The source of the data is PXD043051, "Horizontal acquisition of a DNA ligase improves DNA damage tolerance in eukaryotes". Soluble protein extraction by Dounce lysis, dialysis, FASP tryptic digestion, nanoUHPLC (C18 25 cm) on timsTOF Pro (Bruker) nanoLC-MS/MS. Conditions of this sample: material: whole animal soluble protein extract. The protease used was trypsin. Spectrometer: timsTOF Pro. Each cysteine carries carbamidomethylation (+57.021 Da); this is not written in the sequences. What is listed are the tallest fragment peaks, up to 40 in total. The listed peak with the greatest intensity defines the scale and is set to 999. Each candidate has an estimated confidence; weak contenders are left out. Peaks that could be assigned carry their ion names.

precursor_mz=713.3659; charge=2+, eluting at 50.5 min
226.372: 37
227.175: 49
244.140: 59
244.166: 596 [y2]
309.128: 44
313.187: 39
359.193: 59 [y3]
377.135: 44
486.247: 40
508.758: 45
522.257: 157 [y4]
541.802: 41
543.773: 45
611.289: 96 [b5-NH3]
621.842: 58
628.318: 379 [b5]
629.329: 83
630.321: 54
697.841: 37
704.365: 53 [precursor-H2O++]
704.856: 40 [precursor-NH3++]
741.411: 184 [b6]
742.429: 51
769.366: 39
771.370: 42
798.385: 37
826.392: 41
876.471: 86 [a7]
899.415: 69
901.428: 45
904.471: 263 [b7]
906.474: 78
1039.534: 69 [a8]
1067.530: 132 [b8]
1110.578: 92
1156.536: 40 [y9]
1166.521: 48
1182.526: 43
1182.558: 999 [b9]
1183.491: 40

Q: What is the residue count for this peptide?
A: Length: 11 residues.

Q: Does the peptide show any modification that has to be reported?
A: No.

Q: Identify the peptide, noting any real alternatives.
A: RLWGDLYYDPK
Est. probability: 99%
Competing matches: none in contention

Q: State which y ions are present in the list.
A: y2, y3, y4 and y9.